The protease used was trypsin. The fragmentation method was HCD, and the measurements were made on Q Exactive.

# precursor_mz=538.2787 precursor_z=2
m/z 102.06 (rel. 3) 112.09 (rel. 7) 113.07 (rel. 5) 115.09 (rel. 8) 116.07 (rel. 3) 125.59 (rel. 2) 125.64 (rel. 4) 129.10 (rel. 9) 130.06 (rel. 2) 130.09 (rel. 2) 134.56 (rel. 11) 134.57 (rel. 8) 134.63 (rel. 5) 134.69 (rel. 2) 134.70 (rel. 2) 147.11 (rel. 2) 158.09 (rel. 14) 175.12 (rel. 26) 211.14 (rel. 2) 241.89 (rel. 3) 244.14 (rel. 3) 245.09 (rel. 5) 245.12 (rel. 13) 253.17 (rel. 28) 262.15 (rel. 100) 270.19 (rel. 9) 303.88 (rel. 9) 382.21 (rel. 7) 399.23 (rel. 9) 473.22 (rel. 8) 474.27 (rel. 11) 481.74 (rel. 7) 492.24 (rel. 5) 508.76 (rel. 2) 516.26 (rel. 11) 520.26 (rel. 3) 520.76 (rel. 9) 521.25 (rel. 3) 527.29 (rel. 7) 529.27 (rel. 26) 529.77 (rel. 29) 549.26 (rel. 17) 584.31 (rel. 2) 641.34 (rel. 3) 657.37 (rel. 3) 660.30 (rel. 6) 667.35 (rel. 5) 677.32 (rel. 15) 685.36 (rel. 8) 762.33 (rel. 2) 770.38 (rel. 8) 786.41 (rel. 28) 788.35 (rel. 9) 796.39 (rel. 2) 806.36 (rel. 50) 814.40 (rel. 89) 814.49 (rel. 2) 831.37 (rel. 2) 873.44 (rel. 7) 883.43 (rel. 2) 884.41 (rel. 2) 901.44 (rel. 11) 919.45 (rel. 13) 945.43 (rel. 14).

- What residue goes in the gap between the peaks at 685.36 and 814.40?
  A difference of 129.04 is observed; it matches glutamate (E), residue mass 129.04.

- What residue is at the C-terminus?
  It is arginine (R).

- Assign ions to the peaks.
  102.06 immonium E
112.09 immonium R-NH3
158.09 y1-NH3
175.12 y1
244.14 y2-H2O
245.12 y2-NH3
253.17 b2-NH3
262.15 y2
270.19 b2
382.21 b3-NH3
399.23 b3
473.22 y8-NH3^2
481.74 y8^2
492.24 y4
527.29 b4
529.27 p-H2O^2
529.77 p-NH3^2
549.26 y5
584.31 b5
657.37 a6
660.30 y6-NH3
667.35 b6-H2O
677.32 y6
685.36 b6
786.41 a7
788.35 y7-H2O
796.39 b7-H2O
806.36 y7
814.40 b7
873.44 a8
883.43 b8-H2O
884.41 b8-NH3
901.44 b8
945.43 y8-NH3

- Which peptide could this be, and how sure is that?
  - LREQGTESR - 0.99